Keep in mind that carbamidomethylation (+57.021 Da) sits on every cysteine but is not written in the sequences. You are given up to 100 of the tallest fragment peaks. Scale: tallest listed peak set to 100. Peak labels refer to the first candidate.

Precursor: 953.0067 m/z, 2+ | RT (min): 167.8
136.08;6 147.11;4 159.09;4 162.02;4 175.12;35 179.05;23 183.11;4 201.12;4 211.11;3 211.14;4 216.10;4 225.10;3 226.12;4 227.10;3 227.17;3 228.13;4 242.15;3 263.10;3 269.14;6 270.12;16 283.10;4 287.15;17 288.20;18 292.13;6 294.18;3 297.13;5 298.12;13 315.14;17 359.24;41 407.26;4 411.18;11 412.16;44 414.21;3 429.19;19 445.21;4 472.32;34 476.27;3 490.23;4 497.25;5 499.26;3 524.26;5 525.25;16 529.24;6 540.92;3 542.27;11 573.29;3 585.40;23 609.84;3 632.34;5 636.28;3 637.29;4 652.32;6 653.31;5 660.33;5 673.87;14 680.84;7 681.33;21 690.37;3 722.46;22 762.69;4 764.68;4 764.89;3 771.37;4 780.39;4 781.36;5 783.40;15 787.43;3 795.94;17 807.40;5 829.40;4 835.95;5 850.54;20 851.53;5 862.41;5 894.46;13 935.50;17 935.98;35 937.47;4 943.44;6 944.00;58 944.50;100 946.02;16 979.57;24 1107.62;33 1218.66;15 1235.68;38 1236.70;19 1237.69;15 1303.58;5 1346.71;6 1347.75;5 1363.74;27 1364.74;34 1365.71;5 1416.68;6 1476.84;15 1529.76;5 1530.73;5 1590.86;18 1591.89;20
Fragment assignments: 175.12 -> y1 +R, 288.20 -> y2 +L, 359.24 -> y3 +A, 472.32 -> y4 +L, 585.40 -> y5 +L, 722.46 -> y6 +H, 850.54 -> y7 +Q, 979.57 -> y8 +E, 1107.62 -> y9 +Q, 1235.68 -> y10 +Q, 1363.74 -> y11 +Q, 1476.84 -> y12 +L, 1590.86 -> y13 +N, 795.94 -> y13^2, 315.14 -> b2 +QW, 429.19 -> b3 +N, 542.27 -> b4 +L, 1218.66 -> y10-NH3, 609.84 -> y10-NH3^2, 1346.71 -> y11-NH3, 673.87 -> y11-NH3^2, 787.43 -> y13-NH3^2, 297.13 -> b2-H2O, 298.12 -> b2-NH3, 411.18 -> b3-H2O, 412.16 -> b3-NH3, 524.26 -> b4-H2O, 525.25 -> b4-NH3, 652.32 -> b5-H2O, 653.31 -> b5-NH3, 781.36 -> b6-NH3, 1303.58 -> b10-NH3, 1416.68 -> b11-NH3, 1529.76 -> b12-NH3, 764.89 -> b12-H2O^2, 287.15 -> a2, 944.00 -> p-H2O^2, 944.50 -> p-NH3^2, 227.17 -> internal LL, 228.13 -> internal NL, 242.15 -> internal LQ, 414.21 -> internal WNL, 159.09 -> imm W, 1364.74 -> y11 13C
Possible sequences:
#1 QWNLQQQEQHLLALR - very strong, 99%
PTMs: none
Chemical formula: C84H133N27O24
Monoisotopic mass: 1904.0017 Da
Precursor mass error: -1.5 ppm
Intensity explained: 67%
Protein match: Calcium homeostasis endoplasmic reticulum protein (CHERP, Q8IWX8)
Measured neutral mass: 1903.999 Da
Residues whose order the peaks leave open: Q1-W2

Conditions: The material is from Homo sapiens. Recorded for this sample: strain: K562; treatment: none (nuclear proteome); extract: nuclear extract, FASP digest; method: label-free, UPS2 spike-in. The experiment used HCD for fragmentation.